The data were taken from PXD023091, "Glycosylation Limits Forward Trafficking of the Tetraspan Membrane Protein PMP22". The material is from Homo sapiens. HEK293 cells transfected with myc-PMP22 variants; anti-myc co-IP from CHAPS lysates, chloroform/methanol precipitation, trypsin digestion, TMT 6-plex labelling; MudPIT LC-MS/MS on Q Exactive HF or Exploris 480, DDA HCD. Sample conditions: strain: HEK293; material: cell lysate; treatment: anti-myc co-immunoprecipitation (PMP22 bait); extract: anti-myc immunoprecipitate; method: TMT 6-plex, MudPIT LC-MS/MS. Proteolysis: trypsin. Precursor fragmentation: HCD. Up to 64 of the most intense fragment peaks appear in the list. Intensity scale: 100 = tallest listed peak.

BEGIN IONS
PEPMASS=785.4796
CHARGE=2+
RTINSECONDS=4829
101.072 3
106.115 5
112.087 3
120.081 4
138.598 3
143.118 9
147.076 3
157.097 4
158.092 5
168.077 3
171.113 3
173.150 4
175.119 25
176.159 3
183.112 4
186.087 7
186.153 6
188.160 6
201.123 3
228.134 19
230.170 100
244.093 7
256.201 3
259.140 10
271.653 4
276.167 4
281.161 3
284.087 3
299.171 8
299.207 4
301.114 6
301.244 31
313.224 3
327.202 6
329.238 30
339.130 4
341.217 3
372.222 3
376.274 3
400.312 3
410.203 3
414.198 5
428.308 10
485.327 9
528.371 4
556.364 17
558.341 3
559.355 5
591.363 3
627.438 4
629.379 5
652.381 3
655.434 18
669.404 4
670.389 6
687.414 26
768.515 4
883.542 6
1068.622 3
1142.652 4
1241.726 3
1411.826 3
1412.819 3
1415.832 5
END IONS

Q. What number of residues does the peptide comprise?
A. Residues: 13.

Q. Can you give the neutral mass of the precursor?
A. M = (m/z − 1.00728) × 2 = 1568.945 Da.

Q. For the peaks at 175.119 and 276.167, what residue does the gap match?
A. The peaks are 101.048 apart, matching threonine (T) with residue mass 101.048.

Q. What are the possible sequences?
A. (tmt)-VVGAVIDQGLITR, probability 0.99

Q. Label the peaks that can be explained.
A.
175.119  y1
276.167  y2
559.355  y5
687.414  y6
1142.652  y11
1241.726  y12
329.238  b1
428.308  b2
485.327  b3
556.364  b4
655.434  b5
768.515  b6
883.542  b7
1068.622  b9
158.092  y1-NH3
259.140  y2-NH3
372.222  y3-NH3
669.404  y6-H2O
670.389  y6-NH3
301.244  a1
400.312  a2
528.371  a4
627.438  a5
143.118  internal AV-CO
157.097  internal VG
171.113  internal AV
186.087  internal QG
228.134  internal VGA
244.093  internal DQ
299.171  internal QGL
301.114  internal DQG
327.202  internal VGAV
341.217  internal GAVI
414.198  internal IDQG
101.072  imm. Q
112.087  imm. R-NH3
230.170  intact tag

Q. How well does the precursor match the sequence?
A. From the calculated m/z, 785.4799, an error of -0.4 ppm follows.

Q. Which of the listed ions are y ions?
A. y1, y2, y5, y6, y11 and y12.